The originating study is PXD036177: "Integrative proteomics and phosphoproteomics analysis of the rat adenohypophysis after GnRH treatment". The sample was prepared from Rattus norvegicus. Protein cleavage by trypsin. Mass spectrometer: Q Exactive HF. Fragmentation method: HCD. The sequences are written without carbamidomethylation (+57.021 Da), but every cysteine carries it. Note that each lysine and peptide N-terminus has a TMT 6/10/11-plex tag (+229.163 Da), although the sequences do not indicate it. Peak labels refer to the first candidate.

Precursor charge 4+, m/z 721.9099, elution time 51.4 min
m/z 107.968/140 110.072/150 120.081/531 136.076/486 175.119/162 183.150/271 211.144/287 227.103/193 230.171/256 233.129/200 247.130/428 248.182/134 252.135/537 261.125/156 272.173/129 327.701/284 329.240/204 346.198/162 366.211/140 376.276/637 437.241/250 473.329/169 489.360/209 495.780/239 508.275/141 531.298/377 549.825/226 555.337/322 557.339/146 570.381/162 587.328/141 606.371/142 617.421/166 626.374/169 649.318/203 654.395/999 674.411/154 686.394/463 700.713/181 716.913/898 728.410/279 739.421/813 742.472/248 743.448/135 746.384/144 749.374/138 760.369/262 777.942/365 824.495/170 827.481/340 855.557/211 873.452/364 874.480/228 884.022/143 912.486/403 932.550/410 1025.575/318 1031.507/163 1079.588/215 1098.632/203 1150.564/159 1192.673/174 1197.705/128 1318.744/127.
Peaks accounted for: 175.119 [y1], 272.173 [y2], 557.339 [y5], 654.395 [y6], 327.701 [y6 2+], 824.495 [y8], 716.913 [y14 2+], 329.240 [b1], 555.337 [b3], 739.421 [b5], 1079.588 [b9], 1192.673 [b10], 1318.744 [y13-NH3], 437.241 [int(PPLE)], 508.275 [int(PPLEA)], 136.076 [Imm-Y], 230.171 [cleaved tag]
Interpretation: VPEPSPATALPYPPLEATGLPSVVPR - fairly high
Modified residues: only the fixed ones | Elemental formula: C131[13C]4H215N30[15N]O38 | Calculated monoisotopic mass: 2883.5949 Da | Error: +5.4 ppm | Explained intensity: 33% | Bond coverage: 11 of 25 | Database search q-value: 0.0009 | Protein match: VPS37B subunit of ESCRT-I (Vps37b, A0A8I6ACY9) | Species: Rattus norvegicus | Measured neutral mass: 2883.610 Da | Stretches of unproven order: P2-E3, P4-S5, P6-A9, P11-Y12, P13-T18, G19-L20, S22-V24